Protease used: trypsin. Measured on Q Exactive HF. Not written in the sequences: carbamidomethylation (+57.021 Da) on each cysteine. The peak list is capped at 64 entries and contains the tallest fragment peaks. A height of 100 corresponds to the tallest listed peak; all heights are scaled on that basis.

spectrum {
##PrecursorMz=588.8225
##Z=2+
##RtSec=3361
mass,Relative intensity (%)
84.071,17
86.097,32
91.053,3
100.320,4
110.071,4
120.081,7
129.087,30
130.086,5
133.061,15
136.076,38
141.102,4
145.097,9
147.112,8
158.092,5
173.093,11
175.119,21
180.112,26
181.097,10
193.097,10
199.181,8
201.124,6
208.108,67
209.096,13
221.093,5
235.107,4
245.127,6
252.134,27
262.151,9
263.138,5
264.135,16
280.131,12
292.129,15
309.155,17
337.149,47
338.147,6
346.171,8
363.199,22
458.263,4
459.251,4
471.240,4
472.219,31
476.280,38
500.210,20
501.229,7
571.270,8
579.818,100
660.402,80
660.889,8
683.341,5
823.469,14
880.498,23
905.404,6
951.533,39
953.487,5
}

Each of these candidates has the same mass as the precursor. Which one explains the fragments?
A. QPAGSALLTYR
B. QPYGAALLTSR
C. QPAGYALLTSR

Choice C, QPAGYALLTSR.

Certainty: high, 99%
Annotation: 86.097 = L/I immonium, 136.076 = Y immonium, 158.092 = y1-NH3, 175.119 = y1, 193.097 = int GY-CO, 208.108 = b2-H2O, 209.096 = b2-NH3, 221.093 = int GY, 235.107 = int YA, 245.127 = y2-NH3, 262.151 = y2, 280.131 = b3-NH3, 292.129 = int AGY, 337.149 = b4-NH3, 346.171 = y3-NH3, 363.199 = y3, 458.263 = y4-H2O, 459.251 = y4-NH3, 476.280 = y4, 500.210 = b5-NH3, 579.818 = parent-H2O(2+), 660.402 = y6, 683.341 = b7-H2O, 823.469 = y7, 880.498 = y8, 951.533 = y9